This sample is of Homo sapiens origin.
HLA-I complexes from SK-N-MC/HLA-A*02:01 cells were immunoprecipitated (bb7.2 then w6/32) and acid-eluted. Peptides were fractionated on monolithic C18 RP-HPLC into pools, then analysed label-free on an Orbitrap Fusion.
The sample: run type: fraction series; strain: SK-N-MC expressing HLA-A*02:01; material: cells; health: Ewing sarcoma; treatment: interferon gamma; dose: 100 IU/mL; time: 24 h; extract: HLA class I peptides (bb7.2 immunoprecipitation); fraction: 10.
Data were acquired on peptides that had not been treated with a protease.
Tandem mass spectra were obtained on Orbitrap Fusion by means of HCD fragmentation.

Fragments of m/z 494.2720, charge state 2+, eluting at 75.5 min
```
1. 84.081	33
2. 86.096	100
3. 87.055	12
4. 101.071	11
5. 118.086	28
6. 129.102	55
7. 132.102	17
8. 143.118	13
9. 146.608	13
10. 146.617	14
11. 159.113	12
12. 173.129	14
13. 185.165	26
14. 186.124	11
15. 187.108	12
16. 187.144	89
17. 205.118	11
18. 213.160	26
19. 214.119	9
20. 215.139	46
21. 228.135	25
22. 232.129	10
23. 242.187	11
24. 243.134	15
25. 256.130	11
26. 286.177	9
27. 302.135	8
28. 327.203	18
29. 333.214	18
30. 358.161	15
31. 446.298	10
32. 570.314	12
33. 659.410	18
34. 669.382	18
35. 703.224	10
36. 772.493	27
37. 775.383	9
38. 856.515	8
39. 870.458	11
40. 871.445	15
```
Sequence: VLEDIVNSV (likely, 75%); or VLLEDVSNV (unlikely, 10%)
Peaks accounted for (first sequence):
imm. L/I: 86.096
y1: 118.086
a2: 185.165
b2: 213.160
b6: 669.382
int(IVN): 327.203
y8-NH3: 871.445
int(LED): 358.161
y2-H2O: 187.108
b5: 570.314
imm. N: 87.055
y2: 205.118
b8: 870.458
y7: 775.383
y3-NH3: 302.135
Another precursor seems to contribute: TLLNVIKSV, 2+, precursor 493.82. Ions: b2 215.139, y3 333.214, y4 446.298, y6 659.410, y7 772.493